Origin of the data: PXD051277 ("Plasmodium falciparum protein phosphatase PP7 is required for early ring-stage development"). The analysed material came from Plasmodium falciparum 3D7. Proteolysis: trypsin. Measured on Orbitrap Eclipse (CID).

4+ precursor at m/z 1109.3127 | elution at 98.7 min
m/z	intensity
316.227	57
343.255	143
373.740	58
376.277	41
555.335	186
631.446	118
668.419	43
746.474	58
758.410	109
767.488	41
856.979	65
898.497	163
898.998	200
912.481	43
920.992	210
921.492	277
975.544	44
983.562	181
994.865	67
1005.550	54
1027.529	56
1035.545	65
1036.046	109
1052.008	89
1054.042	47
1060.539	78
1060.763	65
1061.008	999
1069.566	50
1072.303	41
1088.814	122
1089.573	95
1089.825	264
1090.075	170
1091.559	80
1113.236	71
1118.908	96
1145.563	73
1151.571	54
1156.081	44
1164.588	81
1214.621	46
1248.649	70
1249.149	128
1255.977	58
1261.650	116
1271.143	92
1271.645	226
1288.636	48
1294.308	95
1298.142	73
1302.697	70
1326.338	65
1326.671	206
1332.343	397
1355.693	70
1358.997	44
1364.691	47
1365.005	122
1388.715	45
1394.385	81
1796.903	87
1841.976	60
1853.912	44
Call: [+229.1629]-IPDLVTDENEK[+229.1629]T[+79.9663]NVEETQPVENVNNVNDDVRK[+229.1629]
How sure: almost certain, 99%
Theoretical neutral mass: 4433.2208 Da; Mass error: +0.2 ppm; Matched intensity: 45%; Backbone bonds with an ion: 17 of 31; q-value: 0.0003; Taxon: Plasmodium falciparum; Measured neutral mass: 4433.222 Da
Fragment ions: {"921.492": "y14++ isotope", "1271.645": "y20++ isotope", "920.992": "y14++", "898.998": "b12-H3PO4++ isotope", "555.335": "b3", "983.562": "b7", "898.497": "b12-H3PO4++", "343.255": "b1", "1249.149": "b18-H3PO4++ isotope", "631.446": "y3", "758.410": "y11++", "1036.046": "y16++ isotope", "1271.143": "y20++", "1164.588": "y18++", "1091.559": "y17-NH3++", "1248.649": "b18-H3PO4++", "1355.693": "b10", "1302.697": "y9", "856.979": "b11++", "1035.545": "y16++", "373.740": "y4++", "746.474": "y4", "316.227": "y3++", "1069.566": "b15-H3PO4++", "1288.636": "b18-H2O++", "1054.042": "b14++", "975.544": "y6", "1156.081": "y18-NH3++", "912.481": "y14-NH3++", "668.419": "b4", "376.277": "y1", "767.488": "b5"}